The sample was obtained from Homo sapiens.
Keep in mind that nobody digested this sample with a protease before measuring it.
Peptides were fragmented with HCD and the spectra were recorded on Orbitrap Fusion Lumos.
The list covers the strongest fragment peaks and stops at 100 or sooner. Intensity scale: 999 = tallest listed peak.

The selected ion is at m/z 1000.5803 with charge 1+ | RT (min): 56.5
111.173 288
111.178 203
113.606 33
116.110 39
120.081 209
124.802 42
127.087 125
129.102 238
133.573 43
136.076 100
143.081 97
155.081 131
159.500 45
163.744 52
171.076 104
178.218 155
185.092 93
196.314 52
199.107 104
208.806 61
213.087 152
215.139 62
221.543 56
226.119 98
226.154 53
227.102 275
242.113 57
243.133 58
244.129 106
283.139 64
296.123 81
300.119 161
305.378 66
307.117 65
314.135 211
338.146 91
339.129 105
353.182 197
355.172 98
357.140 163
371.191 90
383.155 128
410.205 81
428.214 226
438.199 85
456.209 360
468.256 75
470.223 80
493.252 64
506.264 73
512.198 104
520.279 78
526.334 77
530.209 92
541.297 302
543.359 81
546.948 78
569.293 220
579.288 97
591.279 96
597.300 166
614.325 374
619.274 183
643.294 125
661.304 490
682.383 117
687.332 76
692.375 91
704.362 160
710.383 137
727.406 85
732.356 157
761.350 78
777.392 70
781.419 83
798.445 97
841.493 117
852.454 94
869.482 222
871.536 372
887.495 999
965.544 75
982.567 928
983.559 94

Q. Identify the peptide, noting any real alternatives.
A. {"ELQSRLAAL": "99%"}

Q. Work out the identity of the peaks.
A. 215.139 [a2], 243.133 [b2], 371.191 [b3], 526.334 [y5-NH3], 543.359 [y5], 597.300 [b5-NH3], 614.325 [b5], 710.383 [b6-NH3], 727.406 [b6], 781.419 [b7-NH3], 798.445 [b7], 841.493 [a8], 852.454 [b8-NH3], 869.482 [b8], 871.536 [y8], 982.567 [precursor-H2O], 983.559 [precursor-NH3]

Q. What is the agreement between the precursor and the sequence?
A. m/z calculated: 1000.5786. Resulting error: +1.7 ppm.

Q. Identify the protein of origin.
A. Trafficking protein particle complex subunit 5 (TRAPPC5, Q8IUR0), residues 49 to 57.

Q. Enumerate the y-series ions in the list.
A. y5 and y8.